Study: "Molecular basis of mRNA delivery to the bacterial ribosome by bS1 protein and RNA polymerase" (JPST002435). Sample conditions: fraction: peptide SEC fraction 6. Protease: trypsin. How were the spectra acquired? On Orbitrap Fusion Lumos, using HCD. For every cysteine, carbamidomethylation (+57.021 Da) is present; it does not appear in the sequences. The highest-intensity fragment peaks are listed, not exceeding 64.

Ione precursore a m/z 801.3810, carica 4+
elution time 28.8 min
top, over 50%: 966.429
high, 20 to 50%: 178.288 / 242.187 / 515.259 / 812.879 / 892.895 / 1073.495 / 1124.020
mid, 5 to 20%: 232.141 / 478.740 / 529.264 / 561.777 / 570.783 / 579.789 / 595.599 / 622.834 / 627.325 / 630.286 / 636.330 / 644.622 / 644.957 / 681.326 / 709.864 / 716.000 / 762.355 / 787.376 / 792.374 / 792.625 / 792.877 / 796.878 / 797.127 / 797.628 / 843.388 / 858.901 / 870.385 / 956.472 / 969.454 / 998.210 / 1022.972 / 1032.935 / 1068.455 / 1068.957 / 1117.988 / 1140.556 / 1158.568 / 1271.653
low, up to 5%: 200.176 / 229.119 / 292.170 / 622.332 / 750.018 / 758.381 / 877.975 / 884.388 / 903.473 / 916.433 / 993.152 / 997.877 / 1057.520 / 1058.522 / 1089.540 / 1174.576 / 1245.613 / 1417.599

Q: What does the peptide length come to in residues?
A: Its length is 29 residues.

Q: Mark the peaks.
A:
229.119 b2
232.141 y2
478.740 b9²⁺
515.259 y5
529.264 b10²⁺
570.783 b11-H2O²⁺
579.789 b11²⁺
595.599 y16³⁺
627.325 b12-H2O²⁺
630.286 y6
636.330 b12²⁺
644.622 y17³⁺
644.957 y17³⁺ M+1
709.864 b13²⁺
716.000 y19³⁺
758.381 y7
762.355 y14²⁺
787.376 y21³⁺
796.878 parent-H2O⁴⁺
797.127 parent-NH3⁴⁺
812.879 y15²⁺
843.388 b8
884.388 y16-NH3²⁺
892.895 y16²⁺
956.472 b9
966.429 y17²⁺
1022.972 y18²⁺
1057.520 b10
1058.522 b10 M+1
1073.495 y19²⁺
1124.020 y20²⁺
1140.556 b11-H2O
1158.568 b11
1174.576 y11
1245.613 y12
1271.653 b12

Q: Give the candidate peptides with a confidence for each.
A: VEKDAEGNITTIFCTYDADTLSKDPADGR
Reliability: 99%
Other candidates: -

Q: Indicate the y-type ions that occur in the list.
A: y2, y5, y6, y7, y11, y12, y14, y15, y16, y17, y18, y19, y20 and y21.

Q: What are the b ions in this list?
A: b2, b8, b9, b10, b11, b12 and b13.

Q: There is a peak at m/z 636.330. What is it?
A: At m/z 636.330: b12²⁺, corresponding to the first 12 residues (VEKDAEGNITTI), charge 2+.

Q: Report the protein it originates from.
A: Glutamine--tRNA ligase (glnS, Q8X9H8), residues 423 to 451.